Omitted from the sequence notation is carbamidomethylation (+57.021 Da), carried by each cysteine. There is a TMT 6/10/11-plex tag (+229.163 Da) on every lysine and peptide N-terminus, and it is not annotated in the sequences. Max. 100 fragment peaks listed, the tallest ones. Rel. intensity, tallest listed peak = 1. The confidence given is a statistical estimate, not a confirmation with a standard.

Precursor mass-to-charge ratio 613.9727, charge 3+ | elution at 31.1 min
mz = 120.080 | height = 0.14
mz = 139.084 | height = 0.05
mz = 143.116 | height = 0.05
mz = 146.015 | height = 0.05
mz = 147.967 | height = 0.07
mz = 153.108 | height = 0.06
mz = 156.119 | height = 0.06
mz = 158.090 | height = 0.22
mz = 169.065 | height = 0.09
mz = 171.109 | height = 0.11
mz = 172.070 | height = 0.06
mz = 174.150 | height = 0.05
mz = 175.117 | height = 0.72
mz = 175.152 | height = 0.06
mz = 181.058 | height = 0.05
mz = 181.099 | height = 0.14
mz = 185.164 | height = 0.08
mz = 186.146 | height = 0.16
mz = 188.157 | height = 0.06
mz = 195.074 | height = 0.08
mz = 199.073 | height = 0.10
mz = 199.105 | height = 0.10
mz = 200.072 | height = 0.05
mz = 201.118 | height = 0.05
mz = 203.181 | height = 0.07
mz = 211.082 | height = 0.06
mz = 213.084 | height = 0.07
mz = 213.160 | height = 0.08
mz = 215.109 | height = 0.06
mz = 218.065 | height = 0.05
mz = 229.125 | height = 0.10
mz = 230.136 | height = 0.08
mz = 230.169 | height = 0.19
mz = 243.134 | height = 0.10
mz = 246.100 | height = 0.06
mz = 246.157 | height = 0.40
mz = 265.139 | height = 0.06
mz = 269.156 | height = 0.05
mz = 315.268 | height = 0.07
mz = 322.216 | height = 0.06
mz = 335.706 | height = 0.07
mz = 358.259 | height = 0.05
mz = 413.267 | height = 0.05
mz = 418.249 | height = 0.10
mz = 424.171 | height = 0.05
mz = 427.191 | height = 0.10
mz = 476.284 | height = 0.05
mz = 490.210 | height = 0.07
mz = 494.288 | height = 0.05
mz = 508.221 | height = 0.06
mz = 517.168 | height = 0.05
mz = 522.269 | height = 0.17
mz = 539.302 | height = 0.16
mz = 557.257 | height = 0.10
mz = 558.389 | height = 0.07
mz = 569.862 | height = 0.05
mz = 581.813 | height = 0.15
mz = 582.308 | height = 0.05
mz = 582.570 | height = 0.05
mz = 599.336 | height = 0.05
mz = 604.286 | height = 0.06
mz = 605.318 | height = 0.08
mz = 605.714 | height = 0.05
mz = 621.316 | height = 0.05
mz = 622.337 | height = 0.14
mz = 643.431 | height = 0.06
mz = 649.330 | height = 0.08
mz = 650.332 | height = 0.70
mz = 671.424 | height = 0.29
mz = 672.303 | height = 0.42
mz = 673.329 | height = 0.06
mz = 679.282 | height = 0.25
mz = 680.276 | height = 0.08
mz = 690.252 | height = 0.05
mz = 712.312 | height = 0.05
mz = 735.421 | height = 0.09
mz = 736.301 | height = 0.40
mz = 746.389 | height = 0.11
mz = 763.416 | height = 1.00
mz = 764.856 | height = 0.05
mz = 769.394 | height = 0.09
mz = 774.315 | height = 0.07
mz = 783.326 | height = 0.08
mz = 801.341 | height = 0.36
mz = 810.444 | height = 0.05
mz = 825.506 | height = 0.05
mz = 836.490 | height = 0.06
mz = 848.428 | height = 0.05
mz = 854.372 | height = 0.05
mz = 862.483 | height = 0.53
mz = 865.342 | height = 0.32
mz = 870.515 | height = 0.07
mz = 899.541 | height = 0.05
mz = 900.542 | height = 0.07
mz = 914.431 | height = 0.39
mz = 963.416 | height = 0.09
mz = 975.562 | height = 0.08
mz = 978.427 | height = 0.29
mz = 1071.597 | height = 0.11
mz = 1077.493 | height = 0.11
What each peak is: y1 +R at 175.117; y2 +A at 246.157; y4 +M[Oxidation]D at 508.221; y6 +GN at 679.282; y7 +G at 736.301; y8 +E at 865.342; y9 +I at 978.427; y10 +V at 1077.493; b2 +YE at 522.269; b3 +Q at 650.332; b4 +L at 763.416; b5 +V at 862.483; b6 +I at 975.562; y1-NH3 at 158.090; y2-NH3 at 229.125; y4-H2O at 490.210; y4-NH3^2+ at 246.100; y7-CH4SO at 672.303; y8-CH4SO at 801.341; y8-H2O^2+ at 424.171; y9-CH4SO at 914.431; b4-NH3 at 746.389; a3 at 622.337; a4 at 735.421; internal GN at 172.070; internal LV-CO at 185.164; internal LV at 213.160; internal IE at 243.134; cleaved tag at 230.169
Proposed sequence: YEQLVIEGGNM[Oxidation]DAR
Assignment confidence: 0.99
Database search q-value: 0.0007
Neutral mass: 1838.896 Da
Order not fixed by the main ion series: Y1-E2, G9-N10, M11-D12

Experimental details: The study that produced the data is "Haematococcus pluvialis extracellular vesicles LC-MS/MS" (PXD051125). Experimental condition: organism: Haematococcus pluvialis; material: extracellular vesicles from culture medium; treatment: high light (350 µmol/m2/s) and sodium acetate (45 mM) stress; extract: exosome protein extraction kit, tryptic peptides; method: TMT labelling, HPLC fractionation, LC-MS/MS. Proteins were proteolysed with trypsin.